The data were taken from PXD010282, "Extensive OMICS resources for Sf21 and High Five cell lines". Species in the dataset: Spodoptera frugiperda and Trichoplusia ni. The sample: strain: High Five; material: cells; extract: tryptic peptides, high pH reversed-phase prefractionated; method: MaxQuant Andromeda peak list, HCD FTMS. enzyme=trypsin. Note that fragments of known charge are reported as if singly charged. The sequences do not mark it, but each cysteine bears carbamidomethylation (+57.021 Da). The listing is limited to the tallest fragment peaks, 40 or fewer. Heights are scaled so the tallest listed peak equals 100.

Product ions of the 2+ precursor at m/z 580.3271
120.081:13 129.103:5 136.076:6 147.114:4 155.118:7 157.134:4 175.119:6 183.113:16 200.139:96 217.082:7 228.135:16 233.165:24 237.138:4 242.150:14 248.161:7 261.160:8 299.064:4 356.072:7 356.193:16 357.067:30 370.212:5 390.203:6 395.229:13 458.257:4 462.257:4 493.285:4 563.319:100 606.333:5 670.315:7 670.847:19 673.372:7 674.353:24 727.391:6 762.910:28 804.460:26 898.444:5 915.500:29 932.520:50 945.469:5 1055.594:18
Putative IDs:
- NIQLQPAFTK (99%)
Mods: none | Intensity explained: 65% | Backbone bonds with an ion: 6 of 9 | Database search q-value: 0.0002 | Protein match: tRNA (32-2'-O)-methyltransferase regulator THADA (LOC113495912, A0A7E5VR07) | Taxon: Trichoplusia ni | Observed mass: 1158.640 Da | Order not shown by the fragments: N1-I2, L4-Q5, P6-A7
Peak annotations: 120.081 -> Imm-F; 129.103 -> y1-H2O; 147.114 -> y1; 200.139 -> a2; 228.135 -> b2; 242.150 -> IQ internal; 248.161 -> y2; 356.193 -> b3; 370.212 -> QLQ internal; 395.229 -> y3; 563.319 -> y5; 673.372 -> y6-H2O; 674.353 -> y6-NH3; 804.460 -> y7; 915.500 -> y8-NH3; 932.520 -> y8